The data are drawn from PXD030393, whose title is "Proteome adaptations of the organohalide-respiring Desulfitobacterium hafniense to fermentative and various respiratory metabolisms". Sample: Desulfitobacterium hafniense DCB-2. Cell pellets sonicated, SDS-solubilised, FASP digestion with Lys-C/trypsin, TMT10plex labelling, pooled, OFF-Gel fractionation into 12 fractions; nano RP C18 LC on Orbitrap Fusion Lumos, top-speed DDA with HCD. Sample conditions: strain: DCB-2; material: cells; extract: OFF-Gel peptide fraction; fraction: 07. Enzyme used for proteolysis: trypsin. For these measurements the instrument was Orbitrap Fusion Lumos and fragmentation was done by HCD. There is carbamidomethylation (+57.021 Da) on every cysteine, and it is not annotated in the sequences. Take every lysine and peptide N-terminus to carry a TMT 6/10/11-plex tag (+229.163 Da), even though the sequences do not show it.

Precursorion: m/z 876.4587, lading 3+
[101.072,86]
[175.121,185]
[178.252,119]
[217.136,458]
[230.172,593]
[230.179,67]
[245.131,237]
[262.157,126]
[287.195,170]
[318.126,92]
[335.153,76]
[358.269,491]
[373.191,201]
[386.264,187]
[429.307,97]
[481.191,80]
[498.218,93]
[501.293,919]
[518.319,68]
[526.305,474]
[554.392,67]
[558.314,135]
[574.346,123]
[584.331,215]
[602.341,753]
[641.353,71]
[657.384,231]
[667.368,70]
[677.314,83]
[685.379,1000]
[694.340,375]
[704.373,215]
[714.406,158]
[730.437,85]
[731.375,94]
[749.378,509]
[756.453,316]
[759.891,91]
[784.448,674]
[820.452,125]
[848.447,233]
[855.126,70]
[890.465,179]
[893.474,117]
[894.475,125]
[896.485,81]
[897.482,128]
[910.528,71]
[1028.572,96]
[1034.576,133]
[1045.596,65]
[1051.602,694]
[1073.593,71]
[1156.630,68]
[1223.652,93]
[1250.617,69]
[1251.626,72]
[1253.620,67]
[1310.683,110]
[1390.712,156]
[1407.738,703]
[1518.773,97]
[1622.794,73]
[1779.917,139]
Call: GVDTM(+15.99)VPFQPSGDKPVYCR
Estimated confidence: very high, 99%
Mods: oxidation on M5
Molecular formula: C110[13C]8H185N27[15N]2O34S2
Calculated mass: 2626.3289 Da
Error: +9.6 ppm
Taxon: Desulfitobacterium hafniense
Stretches of unproven order: P7-Q9, G12-D13, P15-V16
Fragment ions:
b5-64 685.38
b3 501.29
b4 602.34
y10 1407.74
y6 1051.60
b6-64 784.45
tag ion 230.17
b5 749.38
a2 358.27
y6^2 526.31
int(PF-28) 217.14
y5 694.34
int(PF) 245.13
b6 848.45
b4-18 584.33
y10^2 704.37
int(PFQ) 373.19
b2 386.26
y1 175.12
y13^2 890.47
b1 287.20
int(PSGDK) 714.41
y10-17 1390.71
y13 1779.92
y6-17 1034.58
a6 820.45
a4 574.35
y9 1310.68
y11-17 1518.77
b8-64 1028.57
y3 498.22
y8 1223.65
y2-17 318.13
y11-17^2 759.89
imm(Q) 101.07
y5-17 677.31
y3-17 481.19
y2 335.15
precursor-64^3 855.13
b9-64 1156.63
int(KPV) 554.39